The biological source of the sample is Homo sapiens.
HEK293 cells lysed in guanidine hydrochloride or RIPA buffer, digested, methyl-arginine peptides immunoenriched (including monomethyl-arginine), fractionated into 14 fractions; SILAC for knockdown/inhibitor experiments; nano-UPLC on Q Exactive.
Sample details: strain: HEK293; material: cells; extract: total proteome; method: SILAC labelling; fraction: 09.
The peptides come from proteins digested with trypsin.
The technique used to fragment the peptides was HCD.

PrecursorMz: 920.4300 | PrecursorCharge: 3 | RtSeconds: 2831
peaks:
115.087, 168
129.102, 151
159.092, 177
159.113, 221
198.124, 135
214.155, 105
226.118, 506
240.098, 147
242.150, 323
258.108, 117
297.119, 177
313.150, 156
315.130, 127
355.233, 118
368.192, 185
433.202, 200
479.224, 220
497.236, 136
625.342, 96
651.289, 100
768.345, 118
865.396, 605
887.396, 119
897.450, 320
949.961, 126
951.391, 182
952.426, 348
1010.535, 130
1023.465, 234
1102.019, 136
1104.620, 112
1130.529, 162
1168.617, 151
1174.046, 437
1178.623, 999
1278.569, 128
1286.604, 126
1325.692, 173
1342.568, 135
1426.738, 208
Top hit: SVPQ[+0.9840]SGPTVRPQEDAWASPGAYGMGGR, probability 0.60; or SVPQSGPTVRPQEDAWASPGAYGMGGR at M+1, probability 0.30
The extra dalton could be deamidation or an isotope peak.
Protein: BAG family molecular chaperone regulator 4 (BAG4, O95429); Taxon: Homo sapiens; Precursor neutral mass: 2758.268 Da
Matched peaks for the first candidate: y9 865.396, internal PGA 226.118, y23²⁺ 1174.046, y10 952.426, y11 1023.465, a2 159.113, y9²⁺ 433.202, imm(W) 159.092, y22²⁺ 1130.529, internal ASPG 313.150, y21²⁺ 1102.019, y25-NH3²⁺ 1278.569, y8 768.345